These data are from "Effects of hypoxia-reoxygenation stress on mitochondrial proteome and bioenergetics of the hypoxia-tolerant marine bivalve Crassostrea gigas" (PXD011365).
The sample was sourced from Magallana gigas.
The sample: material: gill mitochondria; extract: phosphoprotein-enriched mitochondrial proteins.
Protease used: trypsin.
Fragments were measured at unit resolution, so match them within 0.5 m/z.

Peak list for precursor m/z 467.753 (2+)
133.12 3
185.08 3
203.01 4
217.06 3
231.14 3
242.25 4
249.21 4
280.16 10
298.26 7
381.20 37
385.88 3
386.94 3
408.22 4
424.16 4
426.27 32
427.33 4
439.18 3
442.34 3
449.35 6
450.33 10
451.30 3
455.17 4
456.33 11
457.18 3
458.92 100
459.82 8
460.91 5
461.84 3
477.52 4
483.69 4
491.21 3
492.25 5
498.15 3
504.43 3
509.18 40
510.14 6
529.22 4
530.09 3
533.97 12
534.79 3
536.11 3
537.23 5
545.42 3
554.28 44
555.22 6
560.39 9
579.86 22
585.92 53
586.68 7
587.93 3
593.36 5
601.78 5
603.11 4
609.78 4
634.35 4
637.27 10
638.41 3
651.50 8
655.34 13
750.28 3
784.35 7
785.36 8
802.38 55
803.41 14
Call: ALLQQTFN (99%)
Modifications: none
Bonds covered: 6 of 7
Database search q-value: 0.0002
Annotation: prec-H2O++ at 458.92, b7 at 802.38, b5 at 554.28, y4 at 509.18, y3 at 381.20, b4 at 426.27, b7 M+1 at 803.41, b6 at 655.34, b3-H2O or y2 at 280.16, y5 at 637.27, b7-NH3 at 785.36, b7-H2O at 784.35, b3 at 298.26, b5 M+1 at 555.22, y4 M+1 at 510.14, b5-NH3 at 537.23, b4 M+1 at 427.33, b4-H2O at 408.22, b2 at 185.08, y6 at 750.28, y1 at 133.12, y4-H2O at 491.21